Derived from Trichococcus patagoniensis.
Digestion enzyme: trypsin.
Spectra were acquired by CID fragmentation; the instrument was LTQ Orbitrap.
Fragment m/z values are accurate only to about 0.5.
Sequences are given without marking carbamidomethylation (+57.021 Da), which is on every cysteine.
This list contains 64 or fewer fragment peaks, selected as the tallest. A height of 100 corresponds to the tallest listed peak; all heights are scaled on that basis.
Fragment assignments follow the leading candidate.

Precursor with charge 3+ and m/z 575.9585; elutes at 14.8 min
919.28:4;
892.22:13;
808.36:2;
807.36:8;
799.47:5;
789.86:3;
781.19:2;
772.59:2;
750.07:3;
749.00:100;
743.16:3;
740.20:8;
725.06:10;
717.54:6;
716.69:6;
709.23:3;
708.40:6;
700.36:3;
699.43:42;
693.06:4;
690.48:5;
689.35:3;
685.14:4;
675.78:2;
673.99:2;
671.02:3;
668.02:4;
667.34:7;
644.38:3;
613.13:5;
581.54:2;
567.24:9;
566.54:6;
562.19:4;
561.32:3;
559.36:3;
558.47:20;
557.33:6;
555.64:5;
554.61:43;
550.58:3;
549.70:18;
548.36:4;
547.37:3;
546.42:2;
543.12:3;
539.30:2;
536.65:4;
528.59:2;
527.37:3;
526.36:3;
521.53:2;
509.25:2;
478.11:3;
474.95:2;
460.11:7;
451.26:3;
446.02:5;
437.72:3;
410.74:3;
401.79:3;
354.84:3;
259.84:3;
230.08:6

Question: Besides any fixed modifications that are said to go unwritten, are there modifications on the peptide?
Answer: Yes. What should be reported: oxidation on M12.

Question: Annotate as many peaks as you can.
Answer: y5 (708.40), y6 (807.36), y11++ (699.43), y12++ (749.00), b2 (230.08), y12-H2O++ or y12-NH3++ (740.20), y5 isotope (709.23), y6 isotope (808.36)

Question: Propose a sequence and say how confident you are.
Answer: TQVGDRYVVEEM(+15.99)RK (confidence 0.99)

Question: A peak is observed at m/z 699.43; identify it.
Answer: The peak at m/z 699.43 belongs to y11++, i.e. the last 11 residues (GDRYVVEEMRK), charge 2+.

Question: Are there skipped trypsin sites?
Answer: Uncut after R6 and R13; total 2.

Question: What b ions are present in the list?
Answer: b2.